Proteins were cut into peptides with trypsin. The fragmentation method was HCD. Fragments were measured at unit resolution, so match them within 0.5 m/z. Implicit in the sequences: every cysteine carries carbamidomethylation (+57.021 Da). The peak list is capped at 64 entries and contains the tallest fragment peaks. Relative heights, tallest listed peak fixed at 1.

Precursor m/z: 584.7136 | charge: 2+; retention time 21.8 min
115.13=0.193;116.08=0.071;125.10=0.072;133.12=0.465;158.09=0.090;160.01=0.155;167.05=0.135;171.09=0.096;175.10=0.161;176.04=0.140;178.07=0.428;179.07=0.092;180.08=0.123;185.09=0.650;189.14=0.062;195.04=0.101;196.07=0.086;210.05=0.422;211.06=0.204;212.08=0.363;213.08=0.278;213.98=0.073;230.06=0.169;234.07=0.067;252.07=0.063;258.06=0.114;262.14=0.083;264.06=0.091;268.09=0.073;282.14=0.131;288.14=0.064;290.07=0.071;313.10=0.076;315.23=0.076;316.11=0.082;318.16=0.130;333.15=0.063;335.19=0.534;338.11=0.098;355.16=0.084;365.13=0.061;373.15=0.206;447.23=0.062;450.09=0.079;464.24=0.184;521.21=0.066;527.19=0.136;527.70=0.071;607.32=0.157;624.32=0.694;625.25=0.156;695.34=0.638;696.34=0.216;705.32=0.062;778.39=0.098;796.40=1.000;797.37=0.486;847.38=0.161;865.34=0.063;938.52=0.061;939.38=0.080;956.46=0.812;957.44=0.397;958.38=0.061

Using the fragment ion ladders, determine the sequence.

Converting the precursor at m/z 584.7136 (2+) to neutral mass gives 1167.413 Da.

From the C-terminus, the y series, with water plus one proton (19.018) as its origin:
y1 175.10: +156.08 = R
y2 335.19: +160.09 = C(+57.02)
y3 464.24: +129.05 = E
y4 624.32: +160.08 = C(+57.02)
y5 695.34: +71.02 = A
y6 796.40: +101.06 = T
y7 956.46: +160.06 = C(+57.02)
The gap from the last y ion to the whole peptide (MH+) is 211.96, which corresponds to a gap, perhaps D + P, or L/I + V

b ladder, read from the N-terminal end, beginning with a proton (1.007):
b 373.15: +372.14 = tentatively W + W
b 705.32: +332.17 = an open gap
The whole peptide (MH+ - H2O) lies 445.09 above the last b ion, matching an open gap

Sequence with mass gaps: <211.96>CTACECR.

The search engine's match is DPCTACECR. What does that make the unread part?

Gap 211.96 -> DP (212.080)
Whole peptide: calculated 1167.411 Da, measured 1167.413.

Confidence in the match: 99%
Peak identities: 158.09 [y1-17], 175.10 [y1], 185.09 [a2], 195.04 [b2-18], 318.16 [y2-17], 335.19 [y2], 355.16 [b3-18], 373.15 [b3], 447.23 [y3-17], 464.24 [y3], 527.19 [b5-18], 624.32 [y4], 625.25 [y4 13C], 695.34 [y5], 696.34 [y5 13C], 705.32 [b6], 796.40 [y6], 797.37 [y6 13C], 938.52 [y7-18], 939.38 [y7-17], 956.46 [y7], 957.44 [y7 13C]